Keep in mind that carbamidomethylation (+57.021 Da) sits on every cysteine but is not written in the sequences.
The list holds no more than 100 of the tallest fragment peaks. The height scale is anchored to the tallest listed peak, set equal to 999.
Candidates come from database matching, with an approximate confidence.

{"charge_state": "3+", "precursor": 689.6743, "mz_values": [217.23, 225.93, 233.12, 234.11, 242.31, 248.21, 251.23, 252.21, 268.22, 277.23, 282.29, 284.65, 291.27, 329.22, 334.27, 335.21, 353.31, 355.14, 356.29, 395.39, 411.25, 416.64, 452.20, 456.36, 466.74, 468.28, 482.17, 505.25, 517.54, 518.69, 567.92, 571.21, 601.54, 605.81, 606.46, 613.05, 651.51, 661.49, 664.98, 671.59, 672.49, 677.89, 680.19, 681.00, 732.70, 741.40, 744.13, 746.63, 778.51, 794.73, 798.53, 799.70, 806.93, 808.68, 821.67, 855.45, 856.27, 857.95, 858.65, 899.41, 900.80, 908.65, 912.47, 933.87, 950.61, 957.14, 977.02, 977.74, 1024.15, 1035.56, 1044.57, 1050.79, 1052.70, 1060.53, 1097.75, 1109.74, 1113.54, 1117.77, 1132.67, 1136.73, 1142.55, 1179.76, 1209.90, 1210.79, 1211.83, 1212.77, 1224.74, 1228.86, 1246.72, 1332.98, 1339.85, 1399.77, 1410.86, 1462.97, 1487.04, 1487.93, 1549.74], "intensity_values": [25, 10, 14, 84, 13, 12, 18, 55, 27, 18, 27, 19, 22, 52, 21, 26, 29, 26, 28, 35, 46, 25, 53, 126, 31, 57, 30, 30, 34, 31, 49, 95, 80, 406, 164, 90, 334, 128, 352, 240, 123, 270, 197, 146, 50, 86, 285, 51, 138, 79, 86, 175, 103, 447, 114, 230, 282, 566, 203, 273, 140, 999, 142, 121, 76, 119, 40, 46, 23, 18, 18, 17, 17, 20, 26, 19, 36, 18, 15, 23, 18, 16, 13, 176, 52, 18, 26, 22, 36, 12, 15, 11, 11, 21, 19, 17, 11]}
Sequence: DK(+8)TVEFEPYEHIDGMIK(+8) (confidence 99%)
Theoretical neutral mass: 2066.0001 Da | From protein: Uncharacterized protein (NWMN_0530, A0A0H3KEM8) | Position in protein: 87-103 | Protein's organism: Staphylococcus aureus | Neutral mass: 2066.001 Da | Order not fixed by the main ion series: F6-E7, H11-I12, G14-M15
Ion assignments: y15++ 908.65, y14++ 857.95, y13++ 808.68, y10++ 605.81, y16+++ 651.51, y12++ 744.13, y15-H2O++ 899.41, y10 1210.79, b15++ 900.80, y11-H2O++ 661.49, y4 456.36, b16++ 957.14, y7 821.67, y5 571.21, b2-H2O 234.11, y8 950.61, b2 252.21, b4 452.20, y10 isotope 1211.83, y7++ 411.25, y9 1113.54, b10 1246.72, y8-H2O++ 466.74, b3 353.31, y2 268.22, b3-H2O 335.21, b5++ 291.27

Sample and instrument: The analysed material came from Staphylococcus aureus subsp. aureus str. Newman. Sample conditions: strain: Newman; material: cells; medium: chemically defined medium without methionine; treatment: methionine addition after methionine deprivation; dose: 10 mM methionine. Cleaved with trypsin. Fragment tolerance: 0.5 m/z.